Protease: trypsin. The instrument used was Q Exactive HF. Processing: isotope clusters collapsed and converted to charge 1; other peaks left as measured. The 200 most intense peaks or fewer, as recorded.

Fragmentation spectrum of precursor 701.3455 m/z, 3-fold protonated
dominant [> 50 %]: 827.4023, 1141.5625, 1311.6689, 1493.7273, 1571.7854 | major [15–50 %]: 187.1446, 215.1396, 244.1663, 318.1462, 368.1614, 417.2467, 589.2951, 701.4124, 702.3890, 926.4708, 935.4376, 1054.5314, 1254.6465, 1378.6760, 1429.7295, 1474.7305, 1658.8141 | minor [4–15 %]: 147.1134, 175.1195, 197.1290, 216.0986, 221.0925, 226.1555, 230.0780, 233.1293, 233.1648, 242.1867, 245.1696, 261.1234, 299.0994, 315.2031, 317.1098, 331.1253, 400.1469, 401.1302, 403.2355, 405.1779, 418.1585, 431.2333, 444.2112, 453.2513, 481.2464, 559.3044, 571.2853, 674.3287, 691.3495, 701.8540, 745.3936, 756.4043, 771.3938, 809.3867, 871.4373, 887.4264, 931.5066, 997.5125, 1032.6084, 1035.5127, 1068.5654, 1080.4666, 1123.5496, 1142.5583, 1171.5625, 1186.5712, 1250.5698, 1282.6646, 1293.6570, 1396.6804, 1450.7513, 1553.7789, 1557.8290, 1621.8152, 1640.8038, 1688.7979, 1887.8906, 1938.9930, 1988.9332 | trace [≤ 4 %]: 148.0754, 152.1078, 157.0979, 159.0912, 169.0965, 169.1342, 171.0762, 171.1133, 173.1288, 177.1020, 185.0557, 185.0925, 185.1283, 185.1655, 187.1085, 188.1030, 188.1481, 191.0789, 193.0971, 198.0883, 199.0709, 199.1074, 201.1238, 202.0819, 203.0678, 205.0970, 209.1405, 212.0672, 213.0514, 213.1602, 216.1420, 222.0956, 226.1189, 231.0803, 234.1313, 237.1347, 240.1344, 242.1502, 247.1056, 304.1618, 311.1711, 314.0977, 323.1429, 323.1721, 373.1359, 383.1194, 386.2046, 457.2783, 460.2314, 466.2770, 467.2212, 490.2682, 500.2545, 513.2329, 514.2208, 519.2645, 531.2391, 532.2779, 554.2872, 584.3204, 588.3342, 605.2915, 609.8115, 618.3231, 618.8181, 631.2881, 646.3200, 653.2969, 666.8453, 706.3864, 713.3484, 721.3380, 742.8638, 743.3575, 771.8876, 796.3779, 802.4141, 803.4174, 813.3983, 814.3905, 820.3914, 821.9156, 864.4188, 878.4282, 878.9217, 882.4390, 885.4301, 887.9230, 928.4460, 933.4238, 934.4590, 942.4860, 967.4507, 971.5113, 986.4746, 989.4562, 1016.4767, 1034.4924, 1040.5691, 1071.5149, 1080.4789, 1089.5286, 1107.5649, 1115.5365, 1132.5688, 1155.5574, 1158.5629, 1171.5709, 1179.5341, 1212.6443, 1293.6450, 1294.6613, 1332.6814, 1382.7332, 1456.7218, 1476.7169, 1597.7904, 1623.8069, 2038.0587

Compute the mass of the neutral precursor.
Evaluating 3 × (m/z − 1.00728) gives 2101.015 Da.

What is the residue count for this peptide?
Residues: 20.

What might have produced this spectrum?
ITNDSPYGLSGAVHTGDIER 0.99

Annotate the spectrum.
m/z 157.10: internal SP-CO
m/z 171.11: internal GL
m/z 173.13: internal LS-CO
m/z 175.12: y1
m/z 185.06: internal DS-H2O
m/z 185.09: internal SP
m/z 187.14: a2
m/z 188.10: internal TN-CO
m/z 188.15: a2 isotope
m/z 193.10: internal YG-CO
m/z 197.13: b2-H2O
m/z 198.09: internal TN-H2O
m/z 201.12: internal LS
m/z 202.08: internal ND-CO
m/z 203.07: internal DS
m/z 209.14: internal VH-CO
m/z 215.14: b2
m/z 216.10: internal TN
m/z 216.14: b2 isotope
m/z 221.09: internal YG
m/z 222.10: internal YG isotope
m/z 230.08: internal ND
m/z 231.08: internal ND isotope
m/z 233.13: internal PY-CO
m/z 234.13: internal PY-CO isotope
m/z 237.13: internal VH
m/z 261.12: internal PY
m/z 299.10: internal NDS-H2O
m/z 304.16: y2
m/z 311.17: b3-H2O
m/z 317.11: internal NDS
m/z 318.15: internal PYG
m/z 331.13: internal TND
m/z 405.18: internal SPYG
m/z 417.25: y3
m/z 418.16: internal TNDS
m/z 431.23: internal PYGL
m/z 444.21: b4
m/z 513.23: b5-H2O
m/z 514.22: b5-NH3
m/z 531.24: b5
m/z 532.28: y4
m/z 571.29: y11++
m/z 589.30: y5
m/z 809.39: y7-H2O
m/z 827.40: y7
m/z 878.43: y17-H2O++
m/z 887.43: y17++
m/z 887.92: y17++ isotope
m/z 926.47: y8
m/z 935.44: y18-H2O++
m/z 997.51: y9
m/z 1054.53: y10
m/z 1123.55: y11-H2O
m/z 1141.56: y11
m/z 1142.56: y11 isotope
m/z 1254.65: y12
m/z 1293.66: y13-H2O
m/z 1294.66: y13-H2O isotope
m/z 1311.67: y13
m/z 1456.72: y14-H2O
m/z 1474.73: y14
m/z 1553.78: y15-H2O
m/z 1571.79: y15
m/z 1640.80: y16-H2O
m/z 1658.81: y16
m/z 1887.89: y18
m/z 1988.93: y19

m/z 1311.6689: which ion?
The peak at m/z 1311.6689 is assigned to y13, which represents the last 13 residues (GLSGAVHTGDIER), charge 1+.

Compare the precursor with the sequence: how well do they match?
A theoretical m/z of 701.3431 puts the error at +3.4 ppm.

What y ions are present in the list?
y1, y2, y3, y4, y5, y7, y8, y9, y10, y11, y12, y13, y14, y15, y16, y17, y18 and y19.